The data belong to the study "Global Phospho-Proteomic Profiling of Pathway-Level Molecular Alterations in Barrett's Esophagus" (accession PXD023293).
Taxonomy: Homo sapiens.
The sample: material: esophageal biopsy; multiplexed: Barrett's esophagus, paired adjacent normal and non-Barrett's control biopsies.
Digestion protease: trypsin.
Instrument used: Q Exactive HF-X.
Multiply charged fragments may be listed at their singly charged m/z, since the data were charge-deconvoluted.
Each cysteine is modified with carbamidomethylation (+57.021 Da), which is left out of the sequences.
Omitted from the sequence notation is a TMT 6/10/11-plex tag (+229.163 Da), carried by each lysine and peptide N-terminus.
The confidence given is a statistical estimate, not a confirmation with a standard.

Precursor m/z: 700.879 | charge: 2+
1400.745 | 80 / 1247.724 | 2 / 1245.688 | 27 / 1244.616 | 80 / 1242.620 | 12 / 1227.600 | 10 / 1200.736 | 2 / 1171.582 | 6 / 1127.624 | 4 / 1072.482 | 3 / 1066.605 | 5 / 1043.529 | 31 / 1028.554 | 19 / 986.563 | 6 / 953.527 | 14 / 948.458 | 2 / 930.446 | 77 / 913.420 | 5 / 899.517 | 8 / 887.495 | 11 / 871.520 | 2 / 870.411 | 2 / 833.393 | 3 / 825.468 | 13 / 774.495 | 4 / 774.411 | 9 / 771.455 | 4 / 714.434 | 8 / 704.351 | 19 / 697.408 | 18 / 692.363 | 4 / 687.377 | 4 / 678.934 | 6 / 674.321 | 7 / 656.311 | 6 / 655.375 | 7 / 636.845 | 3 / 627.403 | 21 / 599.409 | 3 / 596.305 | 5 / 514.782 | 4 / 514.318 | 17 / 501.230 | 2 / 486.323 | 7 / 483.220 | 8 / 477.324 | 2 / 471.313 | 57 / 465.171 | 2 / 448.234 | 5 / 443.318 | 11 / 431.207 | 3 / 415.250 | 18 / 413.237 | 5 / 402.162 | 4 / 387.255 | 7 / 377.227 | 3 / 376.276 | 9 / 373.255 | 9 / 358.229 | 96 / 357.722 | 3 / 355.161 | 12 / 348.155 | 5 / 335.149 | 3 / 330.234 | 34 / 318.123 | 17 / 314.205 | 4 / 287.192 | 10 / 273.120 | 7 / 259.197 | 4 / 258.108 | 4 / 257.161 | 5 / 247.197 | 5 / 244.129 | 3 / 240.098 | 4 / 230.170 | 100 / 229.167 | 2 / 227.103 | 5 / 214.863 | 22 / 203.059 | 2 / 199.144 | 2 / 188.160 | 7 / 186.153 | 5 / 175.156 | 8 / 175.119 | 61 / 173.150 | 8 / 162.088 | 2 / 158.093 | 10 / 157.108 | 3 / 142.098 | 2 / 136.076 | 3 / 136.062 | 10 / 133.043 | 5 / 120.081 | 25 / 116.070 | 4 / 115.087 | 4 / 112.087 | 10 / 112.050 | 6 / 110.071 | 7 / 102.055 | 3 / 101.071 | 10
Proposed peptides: {"QLPEQQLCR": "very high, 99%"}
PTMs: only the fixed ones
Monoisotopic mass: 1399.7445 Da
Backbone bonds with an ion: 8 of 8
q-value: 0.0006
From protein: Macrophage-stimulating protein receptor (MST1R, Q04912)
Location: 817-825
Species: Homo sapiens
Observed mass: 1399.743 Da
Residues whose order the peaks leave open: none
Annotated peaks: [(175.12, "y1"), (335.15, "y2"), (448.23, "y3"), (704.35, "y5"), (833.39, "y6"), (930.45, "y7"), (1043.53, "y8"), (358.23, "b1"), (471.31, "b2"), (697.41, "b4"), (825.47, "b5"), (953.53, "b6"), (1066.61, "b7"), (157.11, "y1-H2O"), (158.09, "y1-NH3"), (318.12, "y2-NH3"), (431.21, "y3-NH3"), (913.42, "y7-NH3"), (330.23, "a1"), (443.32, "a2"), (692.36, "prec-NH3 2+"), (1400.75, "prec"), (355.16, "int PEQ"), (483.22, "int PEQQ"), (596.31, "int PEQQL"), (101.07, "imm(Q)"), (102.06, "imm(E)"), (112.09, "imm(R-NH3)"), (133.04, "imm(C(cam))"), (230.17, "intact tag")]